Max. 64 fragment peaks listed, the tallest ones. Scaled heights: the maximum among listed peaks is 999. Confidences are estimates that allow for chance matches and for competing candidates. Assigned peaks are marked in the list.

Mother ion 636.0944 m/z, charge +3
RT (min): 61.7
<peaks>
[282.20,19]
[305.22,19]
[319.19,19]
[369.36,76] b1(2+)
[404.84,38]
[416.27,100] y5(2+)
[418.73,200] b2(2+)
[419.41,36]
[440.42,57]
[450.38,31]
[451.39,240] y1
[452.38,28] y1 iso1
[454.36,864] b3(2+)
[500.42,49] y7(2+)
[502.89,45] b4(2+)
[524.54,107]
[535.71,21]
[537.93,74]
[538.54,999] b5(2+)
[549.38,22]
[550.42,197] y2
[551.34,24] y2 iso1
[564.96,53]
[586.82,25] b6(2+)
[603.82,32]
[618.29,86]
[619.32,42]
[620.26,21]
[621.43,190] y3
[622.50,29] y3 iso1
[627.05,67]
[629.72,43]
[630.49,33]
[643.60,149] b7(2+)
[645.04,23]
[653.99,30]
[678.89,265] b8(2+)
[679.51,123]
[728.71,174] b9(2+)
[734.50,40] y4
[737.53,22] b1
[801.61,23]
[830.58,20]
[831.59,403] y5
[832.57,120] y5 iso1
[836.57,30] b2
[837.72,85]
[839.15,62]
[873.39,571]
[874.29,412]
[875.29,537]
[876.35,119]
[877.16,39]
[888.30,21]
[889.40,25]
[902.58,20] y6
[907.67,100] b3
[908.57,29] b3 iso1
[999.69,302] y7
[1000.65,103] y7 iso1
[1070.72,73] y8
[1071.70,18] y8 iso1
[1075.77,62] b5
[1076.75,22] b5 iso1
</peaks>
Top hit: [+304.2071]-K[+304.2071]VAPAPLAVK[+304.2071]
Match confidence: secure
Mods: a TMTpro tag on the N-terminus, a TMTpro tag on K1 and a TMTpro tag on K10; Chemical formula: C71[13C]21H159N15[15N]6O20; Monoisotopic mass: 1905.2597 Da; Share of listed intensity explained: 63%; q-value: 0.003; From protein: Large ribosomal subunit protein eL8 (RpL7A, P46223); Taxon: Drosophila melanogaster

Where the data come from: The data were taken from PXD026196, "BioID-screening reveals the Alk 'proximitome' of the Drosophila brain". Organism: Drosophila melanogaster. Sample conditions: material: larval brain; extract: streptavidin pull-down of biotinylated proteins. Protein digestion was performed with trypsin. Acquisition: CID on Orbitrap Fusion Lumos. Fragment tolerance: 0.5 m/z.